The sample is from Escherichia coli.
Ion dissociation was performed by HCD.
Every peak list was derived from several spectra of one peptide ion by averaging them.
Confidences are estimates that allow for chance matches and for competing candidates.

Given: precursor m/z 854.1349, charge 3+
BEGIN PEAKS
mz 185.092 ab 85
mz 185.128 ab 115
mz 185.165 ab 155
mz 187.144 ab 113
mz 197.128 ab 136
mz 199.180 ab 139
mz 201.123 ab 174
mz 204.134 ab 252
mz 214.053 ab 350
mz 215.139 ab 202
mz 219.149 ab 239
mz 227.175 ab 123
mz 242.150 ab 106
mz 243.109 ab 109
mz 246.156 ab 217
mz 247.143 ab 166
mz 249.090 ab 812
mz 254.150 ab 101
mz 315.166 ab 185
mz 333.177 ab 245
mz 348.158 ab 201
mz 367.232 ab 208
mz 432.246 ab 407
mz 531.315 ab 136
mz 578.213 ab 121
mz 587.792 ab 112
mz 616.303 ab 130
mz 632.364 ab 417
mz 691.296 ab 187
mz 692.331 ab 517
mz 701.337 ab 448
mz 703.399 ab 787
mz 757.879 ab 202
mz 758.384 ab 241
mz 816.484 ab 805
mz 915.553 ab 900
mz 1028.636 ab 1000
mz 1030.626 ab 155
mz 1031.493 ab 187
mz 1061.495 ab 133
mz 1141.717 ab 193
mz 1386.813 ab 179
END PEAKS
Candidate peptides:
1) TM(ox)VDDLKNQLGSTIIVLATVVEGK, probability 99%
Formula: C111H194N28O38S | Calculated monoisotopic mass: 2559.3830 Da | Intensity explained: 80% | Cleavages seen: 17 of 23 | Order not shown by the fragments: T1-M2, K7-Q9, S12-T13, G23-K24
Interpreted peaks: b2-CH4SO 185.092, internal LA 185.128, internal TI-CO 187.144, internal TI-H2O 197.128, internal II-CO 199.180, internal TV 201.123, y2 204.134, internal TI 215.139, internal II 227.175, internal QL 242.150, internal NQ 243.109, b2 249.090, y3-H2O 315.166, y3 333.177, b3 348.158, y4 432.246, y5 531.315, b5 578.213, b10++ 587.792, b11++ 616.303, y6 632.364, b6 691.296, b13-H2O++ 701.337, y7 703.399, b14-H2O++ 757.879, b14-H2O++ M+1 758.384, y8 816.484, y9 915.553, y10 1028.636, b9 1061.495, y11 1141.717, y14 1386.813